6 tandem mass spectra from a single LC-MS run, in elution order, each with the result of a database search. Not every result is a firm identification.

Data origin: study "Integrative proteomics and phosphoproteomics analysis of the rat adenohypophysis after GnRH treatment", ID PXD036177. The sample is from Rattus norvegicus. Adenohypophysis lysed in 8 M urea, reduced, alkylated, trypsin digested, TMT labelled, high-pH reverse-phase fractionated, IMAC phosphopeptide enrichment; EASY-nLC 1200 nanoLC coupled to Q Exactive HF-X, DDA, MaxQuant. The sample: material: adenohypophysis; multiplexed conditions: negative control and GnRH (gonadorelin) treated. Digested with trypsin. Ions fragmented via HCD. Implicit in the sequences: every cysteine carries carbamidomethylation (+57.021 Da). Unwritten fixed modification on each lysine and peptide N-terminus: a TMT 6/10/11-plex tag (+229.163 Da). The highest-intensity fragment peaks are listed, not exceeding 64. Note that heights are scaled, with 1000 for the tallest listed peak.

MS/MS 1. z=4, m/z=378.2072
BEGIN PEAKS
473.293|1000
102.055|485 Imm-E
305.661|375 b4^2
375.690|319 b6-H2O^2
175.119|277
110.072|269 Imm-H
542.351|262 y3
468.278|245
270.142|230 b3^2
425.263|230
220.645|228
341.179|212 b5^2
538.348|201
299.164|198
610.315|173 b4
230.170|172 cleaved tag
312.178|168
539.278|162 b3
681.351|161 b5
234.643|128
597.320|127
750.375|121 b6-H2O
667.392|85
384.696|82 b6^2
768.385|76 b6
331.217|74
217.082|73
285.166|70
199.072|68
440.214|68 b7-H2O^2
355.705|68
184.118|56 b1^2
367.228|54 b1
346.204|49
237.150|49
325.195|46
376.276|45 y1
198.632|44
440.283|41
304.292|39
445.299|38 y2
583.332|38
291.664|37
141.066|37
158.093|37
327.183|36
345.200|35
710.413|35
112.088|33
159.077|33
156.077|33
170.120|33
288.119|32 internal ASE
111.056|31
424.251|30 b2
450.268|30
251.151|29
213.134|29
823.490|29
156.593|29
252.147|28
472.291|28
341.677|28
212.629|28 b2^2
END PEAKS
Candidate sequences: {"HGDAASEAPS(-18.01)K": "80%", "HGDAASE(-18.01)APSK": "5%"}
Protein match: Chromogranin-A (Chga, P10354)

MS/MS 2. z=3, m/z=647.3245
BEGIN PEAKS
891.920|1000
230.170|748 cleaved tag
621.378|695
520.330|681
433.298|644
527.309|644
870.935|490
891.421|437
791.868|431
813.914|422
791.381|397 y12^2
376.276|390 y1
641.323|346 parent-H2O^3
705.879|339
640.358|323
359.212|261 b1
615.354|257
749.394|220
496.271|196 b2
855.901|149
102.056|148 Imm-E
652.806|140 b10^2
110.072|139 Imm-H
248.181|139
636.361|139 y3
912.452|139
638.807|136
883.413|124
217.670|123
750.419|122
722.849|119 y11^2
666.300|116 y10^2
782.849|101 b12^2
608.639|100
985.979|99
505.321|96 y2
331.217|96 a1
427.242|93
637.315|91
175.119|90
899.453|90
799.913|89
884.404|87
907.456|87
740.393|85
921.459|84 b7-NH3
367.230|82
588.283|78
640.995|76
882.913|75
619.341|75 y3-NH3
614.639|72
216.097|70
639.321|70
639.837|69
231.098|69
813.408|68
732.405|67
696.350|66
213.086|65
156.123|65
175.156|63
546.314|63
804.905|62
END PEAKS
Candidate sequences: {"EHLGQGSSQEMEK plus a sodium ion in place of a proton (+21.982 Da), site not determined": "90%"}
Protein match: Secretogranin-2 (Scg2, P10362)

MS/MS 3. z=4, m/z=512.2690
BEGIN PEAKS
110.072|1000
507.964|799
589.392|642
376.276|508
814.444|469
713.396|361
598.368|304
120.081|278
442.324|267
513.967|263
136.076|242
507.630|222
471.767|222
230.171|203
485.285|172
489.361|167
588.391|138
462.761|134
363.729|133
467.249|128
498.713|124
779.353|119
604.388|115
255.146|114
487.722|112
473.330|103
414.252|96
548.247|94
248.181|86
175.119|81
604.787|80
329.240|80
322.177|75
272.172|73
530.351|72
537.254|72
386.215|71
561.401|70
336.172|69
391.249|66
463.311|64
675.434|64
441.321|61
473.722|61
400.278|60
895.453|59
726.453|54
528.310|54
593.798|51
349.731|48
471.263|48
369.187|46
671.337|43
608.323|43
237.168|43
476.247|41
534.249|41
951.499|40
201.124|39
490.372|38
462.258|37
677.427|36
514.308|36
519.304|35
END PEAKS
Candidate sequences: not identified

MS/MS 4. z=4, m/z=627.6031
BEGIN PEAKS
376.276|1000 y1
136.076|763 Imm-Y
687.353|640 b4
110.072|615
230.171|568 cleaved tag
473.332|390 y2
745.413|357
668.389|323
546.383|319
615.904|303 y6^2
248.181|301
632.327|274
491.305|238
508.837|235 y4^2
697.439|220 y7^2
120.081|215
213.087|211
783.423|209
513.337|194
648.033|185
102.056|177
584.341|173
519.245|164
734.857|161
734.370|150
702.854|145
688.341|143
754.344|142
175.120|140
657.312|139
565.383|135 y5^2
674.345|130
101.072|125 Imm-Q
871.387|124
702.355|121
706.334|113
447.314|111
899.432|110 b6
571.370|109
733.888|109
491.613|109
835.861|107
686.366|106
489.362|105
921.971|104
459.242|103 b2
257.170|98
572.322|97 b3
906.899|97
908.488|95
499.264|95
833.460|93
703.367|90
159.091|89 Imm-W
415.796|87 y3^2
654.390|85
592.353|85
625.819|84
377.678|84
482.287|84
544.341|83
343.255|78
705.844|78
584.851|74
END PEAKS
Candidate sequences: {"N(+0.98)NLDPDSQYTLWKPK": "65%", "NN(+0.98)LDPDSQYTLWKPK": "35%"}
Protein match: Dehydrogenase/reductase 7 (Dhrs7, D4A0T8)

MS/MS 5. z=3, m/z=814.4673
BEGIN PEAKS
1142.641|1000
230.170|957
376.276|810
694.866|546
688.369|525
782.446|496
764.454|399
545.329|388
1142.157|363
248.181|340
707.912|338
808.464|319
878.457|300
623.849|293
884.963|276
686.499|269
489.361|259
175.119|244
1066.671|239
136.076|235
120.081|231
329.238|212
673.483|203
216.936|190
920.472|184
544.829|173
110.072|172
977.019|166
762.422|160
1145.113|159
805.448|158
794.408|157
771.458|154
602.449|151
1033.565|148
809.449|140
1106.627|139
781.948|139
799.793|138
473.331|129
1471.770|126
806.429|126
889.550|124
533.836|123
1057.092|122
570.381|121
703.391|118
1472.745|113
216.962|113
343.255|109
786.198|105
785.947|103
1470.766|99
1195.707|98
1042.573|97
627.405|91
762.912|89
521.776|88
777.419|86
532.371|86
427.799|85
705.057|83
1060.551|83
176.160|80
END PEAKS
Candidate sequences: none found

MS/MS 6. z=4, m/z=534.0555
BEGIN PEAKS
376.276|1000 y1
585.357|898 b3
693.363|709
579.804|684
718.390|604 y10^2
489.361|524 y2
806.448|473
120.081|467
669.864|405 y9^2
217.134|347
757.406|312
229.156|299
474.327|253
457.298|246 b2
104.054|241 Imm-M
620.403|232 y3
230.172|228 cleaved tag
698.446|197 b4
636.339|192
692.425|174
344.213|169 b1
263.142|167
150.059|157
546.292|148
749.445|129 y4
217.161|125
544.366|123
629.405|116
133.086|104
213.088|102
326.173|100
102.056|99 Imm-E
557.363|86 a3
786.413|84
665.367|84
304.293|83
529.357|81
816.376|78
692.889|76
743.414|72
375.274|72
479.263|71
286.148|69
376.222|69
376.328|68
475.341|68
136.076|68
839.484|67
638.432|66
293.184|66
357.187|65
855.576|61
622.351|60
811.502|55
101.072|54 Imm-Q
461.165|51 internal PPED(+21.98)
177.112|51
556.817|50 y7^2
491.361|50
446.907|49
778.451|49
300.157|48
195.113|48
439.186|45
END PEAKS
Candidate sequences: {"NLQIPPEDLIEMLK and a sodium ion in place of a proton (+21.982 Da), position not fixed by the fragments": "90%"}
Protein match: Secretogranin-2 (Scg2, P10362)